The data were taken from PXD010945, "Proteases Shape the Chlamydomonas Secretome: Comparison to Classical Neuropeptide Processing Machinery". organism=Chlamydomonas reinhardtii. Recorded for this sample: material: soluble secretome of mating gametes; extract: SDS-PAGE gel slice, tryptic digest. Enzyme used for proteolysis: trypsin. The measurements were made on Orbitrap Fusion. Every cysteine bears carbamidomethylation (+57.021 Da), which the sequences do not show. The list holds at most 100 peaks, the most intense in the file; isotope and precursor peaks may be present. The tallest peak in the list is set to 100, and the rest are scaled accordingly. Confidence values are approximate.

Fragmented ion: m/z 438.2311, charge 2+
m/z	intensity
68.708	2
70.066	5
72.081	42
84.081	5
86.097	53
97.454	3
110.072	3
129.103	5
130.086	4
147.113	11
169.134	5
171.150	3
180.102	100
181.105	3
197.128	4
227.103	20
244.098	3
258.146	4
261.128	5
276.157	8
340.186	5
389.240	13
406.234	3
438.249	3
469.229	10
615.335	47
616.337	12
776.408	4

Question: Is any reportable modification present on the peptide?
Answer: Yes: oxidation on M2.

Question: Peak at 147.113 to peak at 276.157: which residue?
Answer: The observed gap, 129.044, agrees with the residue mass of glutamate (E), 129.043.

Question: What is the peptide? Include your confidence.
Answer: {"LM(ox)PEIEK": "high"}

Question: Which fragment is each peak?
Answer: [(70.066, "P immonium"), (84.081, "K-17 immonium"), (86.097, "L/I immonium"), (129.103, "y1-18"), (130.086, "y1-17"), (147.113, "y1"), (197.128, "b2-64"), (227.103, "internal PE"), (258.146, "y2-18"), (261.128, "b2"), (276.157, "y2"), (340.186, "internal PEI"), (389.240, "y3"), (406.234, "p-64^2+"), (469.229, "internal PEIE"), (615.335, "y5"), (616.337, "y5 iso1")]